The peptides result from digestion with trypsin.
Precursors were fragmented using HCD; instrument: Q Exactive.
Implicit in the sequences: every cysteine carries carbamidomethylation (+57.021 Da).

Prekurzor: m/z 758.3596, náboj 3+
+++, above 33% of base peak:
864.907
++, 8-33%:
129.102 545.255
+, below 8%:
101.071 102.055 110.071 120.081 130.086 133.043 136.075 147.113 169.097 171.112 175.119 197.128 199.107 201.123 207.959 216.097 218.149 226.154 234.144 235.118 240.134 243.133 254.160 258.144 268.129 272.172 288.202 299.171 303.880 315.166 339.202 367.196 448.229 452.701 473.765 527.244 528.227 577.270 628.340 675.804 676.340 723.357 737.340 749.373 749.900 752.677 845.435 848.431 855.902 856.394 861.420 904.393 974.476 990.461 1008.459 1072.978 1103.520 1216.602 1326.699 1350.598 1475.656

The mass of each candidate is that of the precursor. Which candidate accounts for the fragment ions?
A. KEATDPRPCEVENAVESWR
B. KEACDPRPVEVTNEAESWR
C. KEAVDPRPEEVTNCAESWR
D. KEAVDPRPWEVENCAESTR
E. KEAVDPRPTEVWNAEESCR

Candidate A, KEATDPRPCEVENAVESWR.

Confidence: 99%
Labelled peaks:
- 175.119: y1
- 448.229: y3
- 577.270: y4
- 676.340: y5
- 861.420: y7
- 990.461: y8
- 1475.656: y12
- 864.907: y14 2+
- 1008.459: y17 2+
- 1072.978: y18 2+
- 258.144: b2
- 545.255: b5
- 855.902: y14-H2O 2+
- 856.394: y14-NH3 2+
- 240.134: b2-H2O
- 527.244: b5-H2O
- 528.227: b5-NH3
- 752.677: precursor-NH3 3+
- 254.160: internal-PR
- 102.055: imm(E)
- 133.043: imm(C(cam))
Probable co-eluting peptide: IGQLEEQLEQEAK/2 at m/z 757.89, with y1 147.113, b2 171.112, y2 218.149, b3 299.171, y7 845.435, y8 974.476, y9 1103.520, y10 1216.602